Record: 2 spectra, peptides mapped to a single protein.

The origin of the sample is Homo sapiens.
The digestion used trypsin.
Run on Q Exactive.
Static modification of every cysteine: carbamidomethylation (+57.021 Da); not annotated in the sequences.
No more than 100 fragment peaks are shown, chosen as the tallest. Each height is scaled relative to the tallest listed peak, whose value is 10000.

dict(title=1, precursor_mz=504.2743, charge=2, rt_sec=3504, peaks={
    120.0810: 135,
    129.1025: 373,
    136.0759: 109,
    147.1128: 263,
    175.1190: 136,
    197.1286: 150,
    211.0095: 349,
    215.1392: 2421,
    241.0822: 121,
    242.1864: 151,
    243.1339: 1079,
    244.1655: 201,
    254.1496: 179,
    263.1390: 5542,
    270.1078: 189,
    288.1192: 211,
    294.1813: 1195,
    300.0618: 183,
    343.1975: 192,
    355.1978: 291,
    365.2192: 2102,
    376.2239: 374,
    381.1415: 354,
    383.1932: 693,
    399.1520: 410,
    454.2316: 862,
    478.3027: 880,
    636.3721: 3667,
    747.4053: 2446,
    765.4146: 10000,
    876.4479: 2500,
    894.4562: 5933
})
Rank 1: LEEGTIAFK (99%)
Explained peaks: 765.41 is y7, 894.46 is y8, 636.37 is y6, 876.45 is y8-H2O, 747.41 is y7-H2O, 215.14 is a2, 365.22 is y3, 294.18 is y2, 243.13 is b2, 478.30 is y4, 129.10 is y1-H2O, 147.11 is y1, 288.12 is internal EGT, 343.20 is internal GTIA, 270.11 is internal EGT-H2O, 120.08 is immonium F

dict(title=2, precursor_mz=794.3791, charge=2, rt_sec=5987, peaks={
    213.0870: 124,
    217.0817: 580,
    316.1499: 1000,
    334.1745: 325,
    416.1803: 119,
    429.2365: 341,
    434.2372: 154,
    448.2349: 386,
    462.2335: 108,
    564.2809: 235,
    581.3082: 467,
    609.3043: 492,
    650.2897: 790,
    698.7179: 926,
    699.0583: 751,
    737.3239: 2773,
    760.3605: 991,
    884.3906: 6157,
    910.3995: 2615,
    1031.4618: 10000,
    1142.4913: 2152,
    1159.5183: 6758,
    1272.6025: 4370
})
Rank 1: SQ(deam)VLQFFSSDICR (98%)
Explained peaks: 1031.46 is y8, 1159.52 is y9, 884.39 is y7, 1272.60 is y10, 737.32 is y6, 1142.49 is y9-NH3, 316.15 is b3, 650.29 is y5, 217.08 is b2, 448.23 is y3, 429.24 is b4

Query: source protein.
Platelet glycoprotein 4 (CD36, P16671).

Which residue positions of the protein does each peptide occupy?
LEEGTIAFK (44-52), SQVLQFFSSDICR (261-273).

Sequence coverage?
Coverage: 22 of 472 residues, 5%.